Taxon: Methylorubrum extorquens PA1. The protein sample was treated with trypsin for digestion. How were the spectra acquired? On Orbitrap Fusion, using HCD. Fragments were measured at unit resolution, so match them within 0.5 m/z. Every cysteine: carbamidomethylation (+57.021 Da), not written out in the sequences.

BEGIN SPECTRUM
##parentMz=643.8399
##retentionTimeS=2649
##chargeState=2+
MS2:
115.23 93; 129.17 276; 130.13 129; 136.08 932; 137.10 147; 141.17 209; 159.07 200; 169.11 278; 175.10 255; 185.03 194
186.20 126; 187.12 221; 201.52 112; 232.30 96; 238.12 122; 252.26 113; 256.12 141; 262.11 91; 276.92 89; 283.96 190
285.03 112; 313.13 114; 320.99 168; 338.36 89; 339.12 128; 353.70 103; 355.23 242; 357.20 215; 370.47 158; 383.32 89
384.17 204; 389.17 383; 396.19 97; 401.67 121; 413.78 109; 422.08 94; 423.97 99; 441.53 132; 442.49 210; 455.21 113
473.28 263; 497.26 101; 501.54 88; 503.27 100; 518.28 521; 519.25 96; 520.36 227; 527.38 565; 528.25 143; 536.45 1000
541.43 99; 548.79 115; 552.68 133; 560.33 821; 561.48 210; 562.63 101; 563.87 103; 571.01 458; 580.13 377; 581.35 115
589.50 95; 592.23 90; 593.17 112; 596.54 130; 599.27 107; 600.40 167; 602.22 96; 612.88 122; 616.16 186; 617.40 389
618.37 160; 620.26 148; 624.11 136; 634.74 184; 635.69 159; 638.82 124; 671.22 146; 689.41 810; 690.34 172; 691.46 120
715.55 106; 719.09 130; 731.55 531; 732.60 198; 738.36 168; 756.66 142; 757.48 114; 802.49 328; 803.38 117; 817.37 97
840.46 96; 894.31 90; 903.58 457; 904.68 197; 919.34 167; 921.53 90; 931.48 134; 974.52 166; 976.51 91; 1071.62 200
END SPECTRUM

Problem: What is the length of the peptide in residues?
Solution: The peptide is 14 residues long.

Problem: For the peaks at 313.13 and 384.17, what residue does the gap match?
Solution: For a gap of 71.04, the match is alanine (A), with residue mass 71.04.

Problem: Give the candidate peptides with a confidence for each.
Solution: GASPATLEGTIGGR (firm, 99%)

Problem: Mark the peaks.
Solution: y11^2 at 536.45, y6 at 560.33, y7 at 689.41, y9 at 903.58, y12^2 at 580.13, y8 at 802.49, b2 at 129.17, y1 at 175.10, y6+i at 561.48, b5 at 384.17, y11 at 1071.62, y9+i at 904.68, y7+i at 690.34, y10 at 974.52, y8+i at 803.38, b4 at 313.13, y5 at 503.27, y2 at 232.30

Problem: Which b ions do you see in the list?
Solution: b2, b4 and b5.

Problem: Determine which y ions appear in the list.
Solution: y1, y2, y5, y6, y7, y8, y9, y10, y11 and y12.

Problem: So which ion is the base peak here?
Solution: Ion: y11^2. m/z: 536.45. Corresponds to the last 11 residues (PATLEGTIGGR), charge 2+.

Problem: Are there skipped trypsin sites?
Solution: No missed cleavages.